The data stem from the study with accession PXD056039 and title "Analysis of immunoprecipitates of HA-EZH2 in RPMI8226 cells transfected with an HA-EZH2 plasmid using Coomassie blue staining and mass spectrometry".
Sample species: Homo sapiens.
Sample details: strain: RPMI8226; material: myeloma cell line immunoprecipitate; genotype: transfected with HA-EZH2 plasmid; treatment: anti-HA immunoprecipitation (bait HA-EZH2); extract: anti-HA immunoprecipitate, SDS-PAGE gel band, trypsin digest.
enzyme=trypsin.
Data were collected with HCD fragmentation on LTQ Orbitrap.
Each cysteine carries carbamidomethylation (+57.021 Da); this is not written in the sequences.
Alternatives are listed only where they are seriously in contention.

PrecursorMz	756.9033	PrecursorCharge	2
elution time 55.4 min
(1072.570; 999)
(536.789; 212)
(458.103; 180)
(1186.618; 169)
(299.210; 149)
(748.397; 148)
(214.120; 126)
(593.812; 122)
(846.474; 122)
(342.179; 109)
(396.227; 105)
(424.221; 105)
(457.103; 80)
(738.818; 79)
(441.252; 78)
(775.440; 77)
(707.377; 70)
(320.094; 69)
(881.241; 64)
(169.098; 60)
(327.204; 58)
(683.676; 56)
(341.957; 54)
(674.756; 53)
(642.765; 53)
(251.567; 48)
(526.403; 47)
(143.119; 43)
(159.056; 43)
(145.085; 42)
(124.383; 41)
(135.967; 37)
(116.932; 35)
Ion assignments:
214.120 → b(3)
299.210 → a(4)
327.204 → b(4)
342.179 → int. GGLN
424.221 → b(5)-NH3
441.252 → b(5)
536.789 → y(9)++
593.812 → y(10)++
707.377 → y(13)++
748.397 → p-NH3++
775.440 → y(6)
846.474 → y(7)
1072.570 → y(9)
1186.618 → y(10)
Leading candidate: VGGLNPEATEEKIR
Probability correct: 0.90
Lower-ranked matches: none
Chemical formula: C64H109N19O23
Theoretical neutral mass: 1511.7944 Da
Explained intensity: 68%
Backbone bonds with an ion: 6 of 13